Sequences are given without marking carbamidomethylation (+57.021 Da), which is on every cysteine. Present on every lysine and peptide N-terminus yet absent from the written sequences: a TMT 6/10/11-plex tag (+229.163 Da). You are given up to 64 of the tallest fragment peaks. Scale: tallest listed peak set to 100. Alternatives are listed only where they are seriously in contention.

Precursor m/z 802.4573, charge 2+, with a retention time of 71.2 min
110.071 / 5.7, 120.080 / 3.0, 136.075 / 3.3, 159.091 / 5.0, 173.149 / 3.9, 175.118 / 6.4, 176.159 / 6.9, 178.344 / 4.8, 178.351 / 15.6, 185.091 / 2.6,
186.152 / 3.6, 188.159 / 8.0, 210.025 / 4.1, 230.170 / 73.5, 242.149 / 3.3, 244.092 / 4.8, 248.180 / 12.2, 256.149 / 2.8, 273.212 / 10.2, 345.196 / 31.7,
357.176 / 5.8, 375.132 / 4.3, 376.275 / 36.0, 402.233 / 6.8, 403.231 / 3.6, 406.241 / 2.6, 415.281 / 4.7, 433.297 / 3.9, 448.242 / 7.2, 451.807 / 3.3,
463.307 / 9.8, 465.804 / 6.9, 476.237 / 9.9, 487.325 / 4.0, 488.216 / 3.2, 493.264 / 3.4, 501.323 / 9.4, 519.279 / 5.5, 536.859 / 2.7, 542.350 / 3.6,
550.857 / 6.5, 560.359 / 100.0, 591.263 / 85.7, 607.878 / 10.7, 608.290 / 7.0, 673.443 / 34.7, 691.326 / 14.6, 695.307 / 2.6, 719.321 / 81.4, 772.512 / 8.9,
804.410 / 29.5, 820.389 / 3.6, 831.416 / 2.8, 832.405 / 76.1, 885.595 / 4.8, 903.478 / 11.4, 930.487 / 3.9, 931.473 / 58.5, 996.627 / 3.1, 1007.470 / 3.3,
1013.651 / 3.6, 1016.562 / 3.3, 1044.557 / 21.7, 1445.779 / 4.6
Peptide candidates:
* DMDQLVLPSK 99%
PTMs: only the fixed ones
Theoretical neutral mass: 1602.9057 Da
Error: -3.5 ppm
Explained intensity: 79%
Cleavages seen: 9 of 9
Peak annotations: 376.275 y_1, 463.307 y_2, 560.359 y_3, 673.443 y_4, 772.512 y_5, 885.595 y_6, 1013.651 y_7, 345.196 b_1, 476.237 b_2, 591.263 b_3, 719.321 b_4, 832.405 b_5, 931.473 b_6, 1044.557 b_7, 542.350 y_3-H2O, 996.627 y_7-NH3, 448.242 a_2, 691.326 a_4, 804.410 a_5, 903.478 a_6, 1016.562 a_7, 185.091 int(PS), 242.149 int(QL), 244.092 int(DQ), 357.176 int(DQL), 375.132 int(MDQ), 488.216 int(MDQL), 230.170 cleaved tag

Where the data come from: The study covers Homo sapiens and Mus musculus. The sample: material: patient-derived xenograft tumor; clinical group: ER-positive breast cancer; fraction: 04. The proteins had been digested by trypsin. Acquired on LTQ Orbitrap with HCD.